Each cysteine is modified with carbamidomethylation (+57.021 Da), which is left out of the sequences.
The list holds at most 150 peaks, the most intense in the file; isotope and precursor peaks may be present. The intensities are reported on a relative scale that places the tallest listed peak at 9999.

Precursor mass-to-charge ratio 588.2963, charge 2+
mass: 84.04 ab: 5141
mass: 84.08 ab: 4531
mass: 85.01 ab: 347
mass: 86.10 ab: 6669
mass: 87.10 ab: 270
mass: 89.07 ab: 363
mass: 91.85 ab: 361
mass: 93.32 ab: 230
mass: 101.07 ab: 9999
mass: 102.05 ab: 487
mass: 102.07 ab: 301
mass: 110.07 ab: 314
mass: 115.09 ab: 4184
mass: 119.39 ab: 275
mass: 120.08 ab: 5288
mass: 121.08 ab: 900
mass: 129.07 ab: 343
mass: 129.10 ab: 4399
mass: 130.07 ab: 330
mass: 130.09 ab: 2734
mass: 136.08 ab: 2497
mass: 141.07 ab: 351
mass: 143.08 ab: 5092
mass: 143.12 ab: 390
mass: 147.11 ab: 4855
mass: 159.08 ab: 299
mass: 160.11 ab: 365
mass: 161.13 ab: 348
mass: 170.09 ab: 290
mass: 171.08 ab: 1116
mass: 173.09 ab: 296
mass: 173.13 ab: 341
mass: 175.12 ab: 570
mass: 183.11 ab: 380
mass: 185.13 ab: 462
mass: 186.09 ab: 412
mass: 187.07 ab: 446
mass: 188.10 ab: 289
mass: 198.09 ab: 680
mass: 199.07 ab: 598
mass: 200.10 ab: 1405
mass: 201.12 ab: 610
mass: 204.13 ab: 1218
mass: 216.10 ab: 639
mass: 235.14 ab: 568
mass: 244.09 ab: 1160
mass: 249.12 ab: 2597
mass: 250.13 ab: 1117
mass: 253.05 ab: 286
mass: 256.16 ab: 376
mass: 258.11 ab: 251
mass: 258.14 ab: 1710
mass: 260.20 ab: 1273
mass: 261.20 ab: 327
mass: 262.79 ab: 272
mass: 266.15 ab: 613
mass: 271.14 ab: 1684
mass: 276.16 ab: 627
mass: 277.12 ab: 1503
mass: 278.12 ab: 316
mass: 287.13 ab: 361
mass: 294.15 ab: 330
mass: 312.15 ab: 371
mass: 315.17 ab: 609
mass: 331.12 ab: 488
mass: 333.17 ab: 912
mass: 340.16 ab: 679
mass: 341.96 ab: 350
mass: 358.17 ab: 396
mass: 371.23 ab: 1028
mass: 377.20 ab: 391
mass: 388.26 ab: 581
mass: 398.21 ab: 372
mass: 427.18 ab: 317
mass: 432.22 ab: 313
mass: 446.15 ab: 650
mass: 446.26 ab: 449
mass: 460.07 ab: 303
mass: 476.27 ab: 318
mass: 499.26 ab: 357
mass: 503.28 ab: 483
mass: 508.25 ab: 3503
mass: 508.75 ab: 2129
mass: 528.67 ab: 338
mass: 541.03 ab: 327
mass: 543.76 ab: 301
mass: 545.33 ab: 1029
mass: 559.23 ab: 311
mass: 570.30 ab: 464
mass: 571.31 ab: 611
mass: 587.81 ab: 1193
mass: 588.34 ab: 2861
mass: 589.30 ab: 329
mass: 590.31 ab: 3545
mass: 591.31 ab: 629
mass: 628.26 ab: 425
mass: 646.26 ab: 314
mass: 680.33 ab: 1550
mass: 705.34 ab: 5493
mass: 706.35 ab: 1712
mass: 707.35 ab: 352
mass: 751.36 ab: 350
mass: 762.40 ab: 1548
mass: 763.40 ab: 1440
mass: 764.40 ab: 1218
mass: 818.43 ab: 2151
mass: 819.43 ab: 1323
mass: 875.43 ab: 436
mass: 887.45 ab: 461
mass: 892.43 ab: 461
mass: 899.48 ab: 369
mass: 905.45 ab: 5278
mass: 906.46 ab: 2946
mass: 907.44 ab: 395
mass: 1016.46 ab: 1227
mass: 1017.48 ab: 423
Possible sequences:
1) AAQSLDSDQIK, 99%
Modifications: none
Precursor error: -4.2 ppm
Matched intensity: 62%
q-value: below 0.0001
Precursor neutral mass: 1174.578 Da
Order not shown by the fragments: none
Interpreted peaks: 84.04 = Q-NH3 immonium, 84.08 = K-NH3 immonium, 86.10 = L/I immonium, 87.10 = L/I immonium iso1, 101.07 = Q immonium, 102.07 = Q immonium iso1, 115.09 = a2, 129.10 = y1-H2O, 130.09 = y1-NH3, 143.08 = b2, 147.11 = y1, 173.13 = int SL-CO, 183.11 = int SL-H2O, 188.10 = int QS-CO, 198.09 = int QS-H2O, 200.10 = int AQ, 201.12 = int SL, 216.10 = int QS, 244.09 = int DQ, 260.20 = y2, 261.20 = y2 iso1, 271.14 = b3, 287.13 = int AQS, 331.12 = int SDQ, 340.16 = b4-H2O, 358.17 = b4, 371.23 = y3-NH3, 388.26 = y3, 446.15 = int DSDQ, 503.28 = y4, 508.25 = y9-H2O++, 508.75 = y9-H2O++ iso1, 590.31 = y5, 591.31 = y5 iso1, 705.34 = y6, 818.43 = y7, 819.43 = y7 iso1, 887.45 = y8-H2O, 905.45 = y8, 906.46 = y8 iso1

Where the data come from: Species of origin: Saccharomyces cerevisiae. The peptides come from proteins digested with trypsin. Measured on Q Exactive (HCD).